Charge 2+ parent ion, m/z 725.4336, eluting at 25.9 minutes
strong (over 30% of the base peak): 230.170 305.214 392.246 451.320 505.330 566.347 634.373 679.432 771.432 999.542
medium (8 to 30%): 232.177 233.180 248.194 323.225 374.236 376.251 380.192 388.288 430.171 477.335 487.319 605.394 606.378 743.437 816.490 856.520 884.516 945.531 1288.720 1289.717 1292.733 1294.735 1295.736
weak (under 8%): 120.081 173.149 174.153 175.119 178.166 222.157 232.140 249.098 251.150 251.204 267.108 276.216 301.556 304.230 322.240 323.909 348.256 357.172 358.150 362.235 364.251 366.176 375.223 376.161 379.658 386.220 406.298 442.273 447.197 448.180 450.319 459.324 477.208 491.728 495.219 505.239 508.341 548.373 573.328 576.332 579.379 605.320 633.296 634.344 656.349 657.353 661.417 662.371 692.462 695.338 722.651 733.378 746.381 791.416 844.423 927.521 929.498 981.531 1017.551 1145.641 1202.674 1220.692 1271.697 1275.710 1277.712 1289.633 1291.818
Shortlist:
#1 [+304.2071]-SIEHLDK[+304.2071], 0.99
Chemical formula: C52[13C]14H110N12[15N]4O19
Mass error: +2.9 ppm
Intensity explained: 57%
Cleavages seen: 6 of 6
Fragment annotation:
mz,ion
451.320,y1
392.246,b1
634.373,b3
771.432,b4
305.214,tag ion
566.347,y2
999.542,b6
505.330,b2
679.432,y3
743.437,a4
816.490,y4
884.516,b5
477.335,a2
945.531,y5
487.319,b2-H2O
606.378,a3
380.192,IEH internal
856.520,a5
364.251,a1
251.150,HL internal
495.219,EHLD internal
366.176,HLD internal
927.521,y5-H2O
249.098,EH-H2O internal
267.108,EH internal
981.531,b6-H2O
386.220,b4(2+)
661.417,y3-H2O

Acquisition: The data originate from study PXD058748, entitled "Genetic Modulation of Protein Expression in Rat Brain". The biological material was derived from Rattus norvegicus. Sample conditions: material: whole brain. The protein sample was treated with trypsin for digestion. Instrument: Orbitrap Fusion, HCD.